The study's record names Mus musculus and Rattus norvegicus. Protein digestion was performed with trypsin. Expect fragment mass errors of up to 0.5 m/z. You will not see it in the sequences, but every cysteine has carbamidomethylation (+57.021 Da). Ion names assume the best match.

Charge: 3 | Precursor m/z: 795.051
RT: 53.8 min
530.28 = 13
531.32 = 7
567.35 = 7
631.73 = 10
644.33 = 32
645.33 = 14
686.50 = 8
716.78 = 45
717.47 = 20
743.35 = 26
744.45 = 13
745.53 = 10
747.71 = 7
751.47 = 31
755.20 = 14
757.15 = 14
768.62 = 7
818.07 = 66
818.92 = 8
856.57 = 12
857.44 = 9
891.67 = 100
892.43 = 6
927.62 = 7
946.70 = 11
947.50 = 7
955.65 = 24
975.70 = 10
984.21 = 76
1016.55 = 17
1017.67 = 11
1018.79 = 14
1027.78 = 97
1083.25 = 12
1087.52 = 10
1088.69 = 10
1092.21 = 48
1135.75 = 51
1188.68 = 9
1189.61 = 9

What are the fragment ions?
567.35 = y10^2 | 716.78 = y13^2 +GLE | 818.07 = y15^2 +SD | 891.67 = y16^2 +F | 955.65 = y17^2 +Q | 984.21 = y18^2 +G | 1027.78 = y19^2 +S | 1092.21 = y20^2 +E | 1135.75 = y21^2 +S | 946.70 = y17-H2O^2 | 1083.25 = y20-H2O^2

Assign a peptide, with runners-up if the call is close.
ISESGQFSDGLEDRGLLESSTR
Conf.: confident, 99%
Also possible: none close

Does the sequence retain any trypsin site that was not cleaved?
Missed cleavage count: 1; located after R14.

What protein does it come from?
Transmembrane protein 163 (Tmem163, Q8C996, Mus musculus), residues 53 to 74.